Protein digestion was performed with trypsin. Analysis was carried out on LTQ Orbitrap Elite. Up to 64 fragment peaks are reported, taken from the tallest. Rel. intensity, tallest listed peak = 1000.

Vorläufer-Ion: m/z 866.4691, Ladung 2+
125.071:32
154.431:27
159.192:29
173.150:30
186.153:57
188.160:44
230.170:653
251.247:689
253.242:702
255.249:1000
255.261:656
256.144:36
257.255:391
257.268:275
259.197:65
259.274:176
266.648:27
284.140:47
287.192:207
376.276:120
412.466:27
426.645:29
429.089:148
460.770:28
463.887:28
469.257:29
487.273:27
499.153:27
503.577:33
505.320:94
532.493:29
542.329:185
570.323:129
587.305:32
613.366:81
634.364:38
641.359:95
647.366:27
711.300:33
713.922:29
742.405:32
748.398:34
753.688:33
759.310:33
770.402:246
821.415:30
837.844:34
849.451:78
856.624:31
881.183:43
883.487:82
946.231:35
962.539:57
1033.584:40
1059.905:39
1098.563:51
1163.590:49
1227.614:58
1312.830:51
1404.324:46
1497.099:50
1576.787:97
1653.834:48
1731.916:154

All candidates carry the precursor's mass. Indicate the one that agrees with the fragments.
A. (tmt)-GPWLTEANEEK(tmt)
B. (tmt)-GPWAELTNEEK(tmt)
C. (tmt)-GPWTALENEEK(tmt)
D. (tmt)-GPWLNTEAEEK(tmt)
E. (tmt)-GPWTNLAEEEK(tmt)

B, that is, (tmt)-GPWAELTNEEK(tmt).

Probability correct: 99%
Fragment ions: cleaved tag at 230.17, b5 at 770.40, b1 at 287.19, a3 at 542.33, b3 at 570.32, y1 at 376.28, b4 at 641.36, y2 at 505.32, b6 at 883.49, a4 at 613.37, y5 at 849.45, a1 at 259.20, b9 at 1227.61, y6 at 962.54, b8 at 1098.56, y3 at 634.36, y4 at 748.40, a5 at 742.41